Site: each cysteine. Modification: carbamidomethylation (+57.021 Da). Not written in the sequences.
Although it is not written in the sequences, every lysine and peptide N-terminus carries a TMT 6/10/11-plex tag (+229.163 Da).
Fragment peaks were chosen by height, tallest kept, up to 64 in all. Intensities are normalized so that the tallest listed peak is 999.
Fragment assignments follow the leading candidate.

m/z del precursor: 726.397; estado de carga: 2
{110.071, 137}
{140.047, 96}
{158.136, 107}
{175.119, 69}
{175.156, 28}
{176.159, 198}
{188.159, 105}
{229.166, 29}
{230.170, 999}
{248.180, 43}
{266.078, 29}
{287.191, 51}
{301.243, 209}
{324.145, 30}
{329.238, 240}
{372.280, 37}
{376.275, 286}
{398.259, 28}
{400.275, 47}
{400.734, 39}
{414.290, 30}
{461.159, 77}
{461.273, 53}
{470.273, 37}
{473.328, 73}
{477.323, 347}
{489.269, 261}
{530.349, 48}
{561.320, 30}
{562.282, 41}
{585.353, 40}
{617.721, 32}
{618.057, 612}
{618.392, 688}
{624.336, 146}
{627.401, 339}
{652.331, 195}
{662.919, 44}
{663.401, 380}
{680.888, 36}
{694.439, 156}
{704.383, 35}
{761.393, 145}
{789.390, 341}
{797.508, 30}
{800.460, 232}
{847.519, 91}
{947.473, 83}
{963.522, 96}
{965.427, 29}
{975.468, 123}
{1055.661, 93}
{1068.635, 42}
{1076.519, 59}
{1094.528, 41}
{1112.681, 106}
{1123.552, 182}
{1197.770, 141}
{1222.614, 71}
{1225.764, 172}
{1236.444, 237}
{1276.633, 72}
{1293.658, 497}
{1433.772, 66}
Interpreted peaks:
m/z 376.28: y1
m/z 477.32: y2
m/z 663.40: y3
m/z 800.46: y4
m/z 400.73: y4++
m/z 963.52: y5
m/z 1123.55: y6
m/z 562.28: y6++
m/z 329.24: b1
m/z 489.27: b2
m/z 652.33: b3
m/z 789.39: b4
m/z 975.47: b5
m/z 1076.52: b6
m/z 301.24: a1
m/z 461.27: a2
m/z 624.34: a3
m/z 761.39: a4
m/z 947.47: a5
m/z 461.16: internal CYH
m/z 110.07: immonium H
m/z 230.17: cleaved tag
First choice: VCYHWTK
Probability: 0.99
Mods: only the fixed ones
Chemical formula: C62[13C]8H104N14[15N]2O15S
Cleavages seen: 6 of 6
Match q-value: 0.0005

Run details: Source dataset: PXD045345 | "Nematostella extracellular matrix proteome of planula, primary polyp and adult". The sample under study is from Nematostella vectensis. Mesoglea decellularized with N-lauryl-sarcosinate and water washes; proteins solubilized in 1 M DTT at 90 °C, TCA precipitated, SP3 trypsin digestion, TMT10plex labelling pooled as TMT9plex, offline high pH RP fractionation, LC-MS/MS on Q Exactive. Conditions of this sample: material: decellularized mesoglea (extracellular matrix). Digestion enzyme: trypsin. Instrument | Q Exactive.